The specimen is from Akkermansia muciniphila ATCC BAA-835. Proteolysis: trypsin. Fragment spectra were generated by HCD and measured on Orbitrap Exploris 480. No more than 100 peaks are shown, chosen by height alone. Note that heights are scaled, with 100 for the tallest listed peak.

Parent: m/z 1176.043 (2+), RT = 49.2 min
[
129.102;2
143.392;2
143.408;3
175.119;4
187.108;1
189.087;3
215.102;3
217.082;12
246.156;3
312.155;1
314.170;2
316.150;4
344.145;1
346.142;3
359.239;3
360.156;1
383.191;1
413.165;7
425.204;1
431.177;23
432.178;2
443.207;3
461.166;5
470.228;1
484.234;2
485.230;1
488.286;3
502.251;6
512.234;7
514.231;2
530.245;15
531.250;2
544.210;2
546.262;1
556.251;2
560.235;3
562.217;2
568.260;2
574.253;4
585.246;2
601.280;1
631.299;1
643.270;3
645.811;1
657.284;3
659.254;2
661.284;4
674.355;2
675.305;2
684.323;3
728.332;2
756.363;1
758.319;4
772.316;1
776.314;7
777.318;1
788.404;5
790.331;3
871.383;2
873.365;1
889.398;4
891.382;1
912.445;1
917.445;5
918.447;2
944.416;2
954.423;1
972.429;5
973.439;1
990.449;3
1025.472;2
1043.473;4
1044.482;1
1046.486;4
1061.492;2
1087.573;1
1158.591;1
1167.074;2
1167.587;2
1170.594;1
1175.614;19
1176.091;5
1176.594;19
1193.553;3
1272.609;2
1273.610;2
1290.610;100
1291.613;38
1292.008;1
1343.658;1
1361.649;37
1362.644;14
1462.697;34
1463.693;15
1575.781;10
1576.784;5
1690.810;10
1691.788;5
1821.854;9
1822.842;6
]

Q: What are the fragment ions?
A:
y1 175.119
y2 246.156
y3 359.239
y4 488.286
y5 674.355
y6 788.404
y7 917.445
y8 1046.486
y9 1193.553
y10 1290.610
y10 2+ 645.811
y11 1361.649
y12 1462.697
y13 1575.781
y14 1690.810
y15 1821.854
b2 217.082
b3 316.150
b4 431.177
b5 530.245
b6 661.284
b7 776.314
b8 889.398
b9 990.449
b10 1061.492
y10-H2O 1272.609
b4-H2O 413.165
b5-H2O 512.234
b6-H2O 643.270
b8-H2O 871.383
b9-H2O 972.429
b10-H2O 1043.473
a2 189.087
a5 502.251
internal-VD-CO 187.108
internal-VD 215.102
internal-VDV 314.170
internal-EVD 344.145
internal-DVM 346.142
internal-MDL 360.156
internal-DVMD 461.166
b4 isotope 432.178
b5 isotope 531.250
b7 isotope 777.318
y7 isotope 918.447
b9-H2O isotope 973.439
b10-H2O isotope 1044.482
y10-H2O isotope 1273.610
y10 isotope 1291.613
y11 isotope 1362.644
y12 isotope 1463.693
y13 isotope 1576.784
y15 isotope 1822.842

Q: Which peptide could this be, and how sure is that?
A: SEVDVMDLTAPFEENWELAR [near certain, 99%]

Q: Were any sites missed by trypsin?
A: None.

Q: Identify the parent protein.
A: HlyC/CorC family transporter (Amuc_0555, B2UP23), residues 230 to 249.